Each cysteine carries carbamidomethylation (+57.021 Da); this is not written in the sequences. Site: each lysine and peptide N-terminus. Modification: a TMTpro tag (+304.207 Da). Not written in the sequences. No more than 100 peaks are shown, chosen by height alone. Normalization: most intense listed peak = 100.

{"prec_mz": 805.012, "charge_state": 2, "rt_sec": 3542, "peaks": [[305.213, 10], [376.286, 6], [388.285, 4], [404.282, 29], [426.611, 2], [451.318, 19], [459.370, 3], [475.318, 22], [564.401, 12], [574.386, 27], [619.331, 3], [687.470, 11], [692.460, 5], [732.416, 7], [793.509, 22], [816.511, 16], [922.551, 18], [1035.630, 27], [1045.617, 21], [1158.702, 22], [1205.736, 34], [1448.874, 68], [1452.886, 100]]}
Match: VAVLETQLK
Match confidence: confident, 99%
Molecular formula: C61[13C]14H131N13[15N]4O20; Monoisotopic mass: 1608.0107 Da; Explained intensity: 62%; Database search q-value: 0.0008; Protein's organism: Homo sapiens; Residues the ladder does not order: none
Fragment annotation: 305.213: cleaved tag, 376.286: a1, 404.282: b1, 451.318: y1, 475.318: b2, 564.401: y2, 574.386: b3, 687.470: b4, 692.460: y3, 793.509: y4, 816.511: b5, 922.551: y5, 1035.630: y6, 1045.617: b7, 1158.702: b8, 1205.736: y8

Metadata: Sampled organism(s): Homo sapiens. Recorded for this sample: run type: fraction series; extract: whole proteome (no phospho-enrichment); tmt channels: vehicle (DMSO) or ALK inhibitor (AL1), monoculture or coculture with fibroblasts, 4 replicates each; fraction: 19. The digesting enzyme was trypsin. Note that the instrument was Q Exactive.